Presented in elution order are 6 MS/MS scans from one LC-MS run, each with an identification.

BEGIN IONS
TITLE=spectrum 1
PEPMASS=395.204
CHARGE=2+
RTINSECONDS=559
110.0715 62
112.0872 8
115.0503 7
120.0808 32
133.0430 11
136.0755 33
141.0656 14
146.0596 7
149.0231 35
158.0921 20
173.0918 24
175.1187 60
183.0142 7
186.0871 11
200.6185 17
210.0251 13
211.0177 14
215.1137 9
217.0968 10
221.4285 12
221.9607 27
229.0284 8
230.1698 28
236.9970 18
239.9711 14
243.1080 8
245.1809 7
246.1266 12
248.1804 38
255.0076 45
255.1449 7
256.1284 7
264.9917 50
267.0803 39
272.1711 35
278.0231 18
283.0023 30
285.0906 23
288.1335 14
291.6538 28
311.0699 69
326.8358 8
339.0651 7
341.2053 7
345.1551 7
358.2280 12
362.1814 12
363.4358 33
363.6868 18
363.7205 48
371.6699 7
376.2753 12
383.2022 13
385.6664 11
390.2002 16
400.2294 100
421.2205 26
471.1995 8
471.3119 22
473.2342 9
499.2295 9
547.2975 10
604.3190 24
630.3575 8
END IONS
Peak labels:
ion	m/z
y4	400.23
y1	175.12
immonium F	120.08
y6	604.32
a3	158.09
y4^2	200.62
y4-NH3	383.20
b3	186.09
y5	547.30
y2-NH3	215.11
b4	243.11
immonium R-NH3	112.09
b2	115.05
Hits:
  GGAGFPAGR	near certain

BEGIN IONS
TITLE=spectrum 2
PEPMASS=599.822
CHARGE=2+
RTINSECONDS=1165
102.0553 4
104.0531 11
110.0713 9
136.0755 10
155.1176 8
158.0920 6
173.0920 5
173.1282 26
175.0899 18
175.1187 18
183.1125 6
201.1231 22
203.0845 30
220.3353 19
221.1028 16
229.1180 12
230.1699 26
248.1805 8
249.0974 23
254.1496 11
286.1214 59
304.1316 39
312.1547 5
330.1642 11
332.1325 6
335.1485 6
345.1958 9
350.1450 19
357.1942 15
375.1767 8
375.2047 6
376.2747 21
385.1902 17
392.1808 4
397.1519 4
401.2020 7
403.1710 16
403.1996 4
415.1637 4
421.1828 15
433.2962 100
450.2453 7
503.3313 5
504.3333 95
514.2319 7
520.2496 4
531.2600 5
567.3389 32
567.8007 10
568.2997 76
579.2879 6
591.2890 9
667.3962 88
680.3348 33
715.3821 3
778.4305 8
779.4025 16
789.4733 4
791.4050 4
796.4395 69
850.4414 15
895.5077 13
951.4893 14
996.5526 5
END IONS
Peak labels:
ion	m/z
y2	433.30
y3	504.33
y4	667.40
y5	796.44
b3-H2O	286.12
b3	304.13
b2	203.08
cleaved tag	230.17
int(TV-CO)	173.13
int(TV)	201.12
y1	376.27
a2	175.09
b4-H2O	385.19
y6	895.51
int(VE)	229.12
immonium M	104.05
int(TVE)	330.16
immonium Y	136.08
y5-H2O	778.43
int(ATVE)	401.20
b5-H2O	514.23
int(TV-H2O)	183.11
a4	375.20
y7	996.55
int(AT)	173.09
int(TVE-H2O)	312.15
b4	403.20
int(VEY)	392.18
immonium E	102.06
Hits:
  MATVEYAGK[TMT6plex]	near certain

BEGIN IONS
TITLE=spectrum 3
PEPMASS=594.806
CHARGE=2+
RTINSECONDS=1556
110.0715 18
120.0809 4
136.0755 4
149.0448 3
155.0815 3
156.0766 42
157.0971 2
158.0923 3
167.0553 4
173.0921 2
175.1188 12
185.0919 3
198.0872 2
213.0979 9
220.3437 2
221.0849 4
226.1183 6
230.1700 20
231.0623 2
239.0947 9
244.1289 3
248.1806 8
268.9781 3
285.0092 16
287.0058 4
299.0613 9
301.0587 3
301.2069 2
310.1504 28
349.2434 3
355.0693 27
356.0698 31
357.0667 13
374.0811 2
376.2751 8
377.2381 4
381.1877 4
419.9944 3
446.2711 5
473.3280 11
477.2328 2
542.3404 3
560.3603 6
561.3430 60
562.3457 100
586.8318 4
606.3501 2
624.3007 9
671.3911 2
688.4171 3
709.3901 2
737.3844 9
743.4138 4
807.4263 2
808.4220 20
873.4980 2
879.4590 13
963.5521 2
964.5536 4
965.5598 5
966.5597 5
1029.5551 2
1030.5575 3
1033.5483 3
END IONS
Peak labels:
ion	m/z
y1	156.08
y3	310.15
cleaved tag	230.17
b5	808.42
immonium H	110.07
b6	879.46
b4	737.38
y2	213.10
b3	624.30
int(APG)	226.12
y4	381.19
immonium F	120.08
a4	709.39
b2	477.23
Hits:
  [TMT6plex]-SC[Carbamidomethyl]FIAAPGH	near certain

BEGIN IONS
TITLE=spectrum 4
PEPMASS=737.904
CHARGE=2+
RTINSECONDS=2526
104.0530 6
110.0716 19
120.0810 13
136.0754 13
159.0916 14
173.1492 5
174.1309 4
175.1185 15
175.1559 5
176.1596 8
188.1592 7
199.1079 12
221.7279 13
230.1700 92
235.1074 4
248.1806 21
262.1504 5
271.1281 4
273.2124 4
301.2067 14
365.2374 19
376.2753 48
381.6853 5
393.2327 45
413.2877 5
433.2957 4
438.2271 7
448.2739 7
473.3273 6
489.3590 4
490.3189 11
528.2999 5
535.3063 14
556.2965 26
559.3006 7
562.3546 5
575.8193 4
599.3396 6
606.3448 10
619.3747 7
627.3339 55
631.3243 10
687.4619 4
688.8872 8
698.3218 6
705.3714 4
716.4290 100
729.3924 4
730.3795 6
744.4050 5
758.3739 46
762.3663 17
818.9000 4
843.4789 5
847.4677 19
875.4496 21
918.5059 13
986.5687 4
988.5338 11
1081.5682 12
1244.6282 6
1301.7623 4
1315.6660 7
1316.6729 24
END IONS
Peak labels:
ion	m/z
y4	716.43
cleaved tag	230.17
b3	627.33
y1	376.28
b4	758.37
b1	393.23
b2	556.30
a1	365.24
y5	847.47
immonium W	159.09
immonium Y	136.08
y6	918.51
y7	1081.57
y3	619.37
a3	599.34
immonium M	104.05
a4	730.38
y2	562.35
a2	528.30
int(YA)	235.11
Hits:
  [TMT6plex]-YYAMPGWK[TMT6plex] with an M+1 precursor	near certain

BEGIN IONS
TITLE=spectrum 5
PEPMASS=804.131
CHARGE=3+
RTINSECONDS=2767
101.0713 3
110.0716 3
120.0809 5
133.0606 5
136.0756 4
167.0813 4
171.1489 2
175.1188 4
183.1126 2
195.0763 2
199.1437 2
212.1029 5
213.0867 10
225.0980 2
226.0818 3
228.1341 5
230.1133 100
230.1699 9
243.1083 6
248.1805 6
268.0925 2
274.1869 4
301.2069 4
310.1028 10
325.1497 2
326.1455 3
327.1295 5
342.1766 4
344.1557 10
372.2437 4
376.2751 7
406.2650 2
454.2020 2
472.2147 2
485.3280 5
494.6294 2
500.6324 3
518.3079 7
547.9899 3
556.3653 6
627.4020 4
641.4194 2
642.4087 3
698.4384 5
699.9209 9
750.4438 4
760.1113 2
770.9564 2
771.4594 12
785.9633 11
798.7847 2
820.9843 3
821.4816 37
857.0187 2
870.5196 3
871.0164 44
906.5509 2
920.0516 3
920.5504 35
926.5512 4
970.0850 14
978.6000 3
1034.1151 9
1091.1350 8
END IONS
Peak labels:
ion	m/z
y2	230.11
b14^2	871.02
b13^2	821.48
b15^2	920.55
b16^2	970.09
b12^2	785.96
y3	344.16
y2-NH3	213.09
cleaved tag	230.17
b17^2	1034.12
b10^2	699.92
b18^2	1091.14
int(QN)	243.11
b4	556.37
b6	698.44
y3-NH3	327.13
int(VQ)	228.13
b3	485.33
y1	133.06
y2-H2O	212.10
int(VQN)	342.18
b5	627.40
b11^2	750.44
b1	301.21
b8	926.55
b2	372.24
y3-H2O	326.15
b9^2	642.41
immonium Q	101.07
y4	472.21
y4-H2O	454.20
int(VV-CO)	171.15
int(VV)	199.14
Hits:
  [TMT6plex]-AALAAAIDK[TMT6plex]DTAAVVVQNPN	near certain

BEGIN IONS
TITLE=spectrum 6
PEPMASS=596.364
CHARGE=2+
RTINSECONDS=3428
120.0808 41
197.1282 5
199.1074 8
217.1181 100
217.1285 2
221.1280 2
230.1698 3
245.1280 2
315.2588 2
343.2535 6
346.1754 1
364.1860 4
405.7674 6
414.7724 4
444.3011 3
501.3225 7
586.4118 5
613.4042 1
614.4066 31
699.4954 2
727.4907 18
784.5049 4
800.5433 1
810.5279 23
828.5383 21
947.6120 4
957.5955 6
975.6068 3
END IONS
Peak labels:
ion	m/z
y2	217.12
immonium F	120.08
b4	614.41
b6-H2O	810.53
b6	828.54
b5	727.49
y2-H2O	199.11
b3	501.32
b1	343.25
b7-H2O	957.60
a4	586.41
y3	364.19
a7	947.61
b7	975.61
cleaved tag	230.17
b2	444.30
int(FP)	245.13
a5	699.50
a1	315.26
a6	800.54
y3-H2O	346.18
Hits:
  [TMT6plex]-ITGLITFPT	near certain

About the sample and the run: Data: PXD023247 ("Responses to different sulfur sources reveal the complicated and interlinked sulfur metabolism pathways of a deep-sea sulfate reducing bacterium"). The sample derives from Oceanidesulfovibrio marinus. Experimental condition: run type: fraction series; strain: CS1; material: cells. Protease for the digest: trypsin. For these measurements the instrument was Q Exactive Plus and fragmentation was done by HCD.